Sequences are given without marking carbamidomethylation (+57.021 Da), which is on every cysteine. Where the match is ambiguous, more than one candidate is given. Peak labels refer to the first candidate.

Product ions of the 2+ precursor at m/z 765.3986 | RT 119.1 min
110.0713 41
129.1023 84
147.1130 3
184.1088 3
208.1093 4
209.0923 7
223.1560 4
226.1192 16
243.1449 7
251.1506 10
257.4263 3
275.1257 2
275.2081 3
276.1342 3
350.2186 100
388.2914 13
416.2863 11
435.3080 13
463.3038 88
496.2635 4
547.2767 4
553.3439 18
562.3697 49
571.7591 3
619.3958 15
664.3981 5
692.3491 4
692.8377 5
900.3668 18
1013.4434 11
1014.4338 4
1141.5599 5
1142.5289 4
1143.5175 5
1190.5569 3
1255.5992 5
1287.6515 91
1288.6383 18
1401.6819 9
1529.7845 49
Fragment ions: y1 = 147.1130; y2 = 275.2081; y3 = 388.2914; y11 = 1287.6515; y12 = 1401.6819; b2 = 243.1449; b10(2+) = 571.7591; b11 = 1255.5992; b12(2+) = 692.3491; y1-H2O = 129.1023; y12-NH3(2+) = 692.8377; b2-NH3 = 226.1192; precursor = 1529.7845; H immonium = 110.0713
Top candidate: KNPGGYCHIDLKK, probability 0.90
Modified residues: only the fixed ones
Calculated mass: 1528.7820 Da
Error: +0.4 ppm
Share of listed intensity explained: 45%
Cleavages seen: 5 of 12
Residues the ladder does not order: P3-D10

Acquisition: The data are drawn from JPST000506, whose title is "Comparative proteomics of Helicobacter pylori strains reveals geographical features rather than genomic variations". Sample details: organism: Helicobacter pylori. The peptides come from proteins digested with trypsin.